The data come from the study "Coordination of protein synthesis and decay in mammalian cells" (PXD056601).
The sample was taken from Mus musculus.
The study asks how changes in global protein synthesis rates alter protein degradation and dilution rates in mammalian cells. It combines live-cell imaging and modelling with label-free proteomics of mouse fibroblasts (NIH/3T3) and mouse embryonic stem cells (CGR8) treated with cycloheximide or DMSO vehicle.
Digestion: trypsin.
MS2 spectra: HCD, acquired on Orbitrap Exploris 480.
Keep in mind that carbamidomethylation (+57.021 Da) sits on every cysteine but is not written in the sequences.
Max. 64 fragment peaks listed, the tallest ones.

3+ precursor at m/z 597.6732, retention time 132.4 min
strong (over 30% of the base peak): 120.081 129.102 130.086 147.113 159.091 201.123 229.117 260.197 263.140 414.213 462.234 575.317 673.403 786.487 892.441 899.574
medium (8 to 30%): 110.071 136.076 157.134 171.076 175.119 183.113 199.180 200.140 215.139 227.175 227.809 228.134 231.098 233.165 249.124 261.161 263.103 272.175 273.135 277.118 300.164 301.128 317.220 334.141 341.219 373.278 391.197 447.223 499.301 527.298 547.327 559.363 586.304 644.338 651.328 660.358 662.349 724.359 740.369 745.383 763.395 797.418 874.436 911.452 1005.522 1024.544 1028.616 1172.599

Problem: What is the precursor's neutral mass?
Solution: Mass (neutral) 1789.998 Da, computed as (m/z − 1.00728) × 3.

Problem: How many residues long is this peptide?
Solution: Length: 15 residues.

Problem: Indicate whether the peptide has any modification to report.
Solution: No reportable modification.

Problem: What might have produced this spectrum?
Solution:
- KFDAISTELLNWILK	confident

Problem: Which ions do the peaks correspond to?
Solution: 120.081: F immonium, 129.102: y1-H2O, 130.086: y1-NH3, 147.113: y1, 159.091: W immonium, 183.113: int IS-H2O, 199.180: int LL-CO, 200.140: int LN-CO, 201.123: int IS, 227.175: int LL, 228.134: int LN, 231.098: int TE, 260.197: y2, 263.103: int FD, 273.135: int NW-CO, 301.128: int NW, 334.141: int FDA, 341.219: int LLN, 373.278: y3, 391.197: b3, 414.213: int LNW, 447.223: int FDAI, 462.234: b4, 527.298: int LLNW, 547.327: a5, 559.363: y4, 575.317: b5, 644.338: b6-H2O, 662.349: b6, 673.403: y5, 745.383: b7-H2O, 763.395: b7, 786.487: y6, 874.436: b8-H2O, 892.441: b8, 899.574: y7, 1005.522: b9, 1028.616: y8
Probable co-eluting peptide: LDIFEFLNHVEDGLK/3 at m/z 596.98, with 229.117: b2, 317.220: y3, 660.358: y6, 797.418: y7, 911.452: y8, 1024.544: y9